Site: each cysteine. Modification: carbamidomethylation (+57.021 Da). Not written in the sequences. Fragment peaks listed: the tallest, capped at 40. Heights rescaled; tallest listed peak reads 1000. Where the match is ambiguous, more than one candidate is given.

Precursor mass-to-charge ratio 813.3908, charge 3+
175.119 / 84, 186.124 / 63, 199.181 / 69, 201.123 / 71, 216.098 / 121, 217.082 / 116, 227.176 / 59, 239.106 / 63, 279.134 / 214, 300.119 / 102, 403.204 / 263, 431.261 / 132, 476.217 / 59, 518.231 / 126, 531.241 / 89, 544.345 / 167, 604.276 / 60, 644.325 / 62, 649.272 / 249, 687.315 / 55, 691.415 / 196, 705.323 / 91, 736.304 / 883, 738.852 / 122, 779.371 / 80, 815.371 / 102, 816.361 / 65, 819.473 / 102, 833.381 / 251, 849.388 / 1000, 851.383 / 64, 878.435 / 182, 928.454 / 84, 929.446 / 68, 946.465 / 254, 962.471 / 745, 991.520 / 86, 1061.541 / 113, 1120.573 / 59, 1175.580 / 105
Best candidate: LSQM[Oxidation]QTQISETNVILSMDNNR 99%
Modifications: oxidation on M4
Precursor mass error: -2.9 ppm
Backbone bonds with an ion: 15 of 20
Protein's organism: Homo sapiens
Termini: one end was not made by the enzyme
Stretches of unproven order: L1-S2, Q3-M4, S9-T11
Labelled peaks:
175.119 / 84 y1, 186.124 / 63 ?, 199.181 / 69 internal-IL-CO, 201.123 / 71 b2, 216.098 / 121 internal-SQ, 217.082 / 116 internal-SE, 227.176 / 59 internal-IL, 239.106 / 63 ?, 279.134 / 214 ?, 300.119 / 102 ?, 403.204 / 263 y3, 431.261 / 132 ?, 476.217 / 59 b4, 518.231 / 126 y4, 531.241 / 89 ?, 544.345 / 167 ?, 604.276 / 60 b5, 644.325 / 62 ?, 649.272 / 249 y5, 687.315 / 55 b6-H2O, 691.415 / 196 ?, 705.323 / 91 b6, 736.304 / 883 y6, 738.852 / 122 ?, 779.371 / 80 ?, 815.371 / 102 b7-H2O, 816.361 / 65 b7-NH3, 819.473 / 102 ?, 833.381 / 251 b7, 849.388 / 1000 y7, 851.383 / 64 ?, 878.435 / 182 ?, 928.454 / 84 b8-H2O, 929.446 / 68 b8-NH3, 946.465 / 254 b8, 962.471 / 745 y8, 991.520 / 86 ?, 1061.541 / 113 y9, 1120.573 / 59 ?, 1175.580 / 105 y10

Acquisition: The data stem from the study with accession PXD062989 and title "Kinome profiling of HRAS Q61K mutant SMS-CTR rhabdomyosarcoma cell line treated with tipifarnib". Derived from Homo sapiens. Cell lysates (1 mg protein) enriched on multiplexed kinase inhibitor beads, eluted, reduced/alkylated, trypsin digested, C18 desalted; 120-min nanoLC gradient on 25 cm EASY-Spray C18, Orbitrap Exploris 480 DDA HCD. Recorded for this sample: strain: SMS-CTR; material: rhabdomyosarcoma cell line; genotype: HRAS Q61K mutant; extract: multiplexed kinase inhibitor bead enrichment. Proteins were subjected to digestion with trypsin. Fragmentation method: HCD.